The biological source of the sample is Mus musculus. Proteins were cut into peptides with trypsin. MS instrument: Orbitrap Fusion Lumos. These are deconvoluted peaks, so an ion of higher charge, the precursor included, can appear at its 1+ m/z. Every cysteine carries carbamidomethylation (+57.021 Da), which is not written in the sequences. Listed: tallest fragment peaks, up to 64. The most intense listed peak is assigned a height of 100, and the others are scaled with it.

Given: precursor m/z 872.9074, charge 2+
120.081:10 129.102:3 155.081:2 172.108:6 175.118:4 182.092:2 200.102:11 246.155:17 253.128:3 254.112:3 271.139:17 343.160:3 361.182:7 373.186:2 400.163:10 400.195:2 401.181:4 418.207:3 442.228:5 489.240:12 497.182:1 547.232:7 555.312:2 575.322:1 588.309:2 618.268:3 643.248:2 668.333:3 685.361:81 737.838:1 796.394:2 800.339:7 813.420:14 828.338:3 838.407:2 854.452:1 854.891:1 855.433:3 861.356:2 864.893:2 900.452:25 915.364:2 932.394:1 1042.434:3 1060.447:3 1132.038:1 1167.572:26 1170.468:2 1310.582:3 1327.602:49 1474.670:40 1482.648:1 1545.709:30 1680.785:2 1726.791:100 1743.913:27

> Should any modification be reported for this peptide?
Yes. Modification entry: cyclisation to pyroglutamate on the N-terminus.

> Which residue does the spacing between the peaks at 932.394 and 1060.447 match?
The interval measures 128.053 and matches glutamine (Q), residue mass 128.059.

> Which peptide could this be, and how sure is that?
1. [Gln->pyro-Glu]-QAAFCNGLSQPVQDAR | high, 99%

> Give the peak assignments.
y1 175.118 | y2 246.155 | y3 361.182 | y4 489.240 | y5 588.309 | y6 685.361 | y7 813.420 | y8 900.452 | b3 254.112 | b4 401.181 | b9 932.394 | b10 1060.447 | y6-NH3 668.333 | y7-NH3 796.394 | y11-NH3 1167.572 | y12-NH3 1327.602 | y13-NH3 1474.670 | y13-NH3²⁺ 737.838 | y14-NH3 1545.709 | b8-NH3 828.338 | b9-NH3 915.364 | b10-H2O 1042.434 | a2 155.081 | a4 373.186 | int. VQD 343.160 | imm(F) 120.081

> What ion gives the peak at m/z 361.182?
Assignment for m/z 361.182: y3, i.e. the last 3 residues (DAR), charge 1+.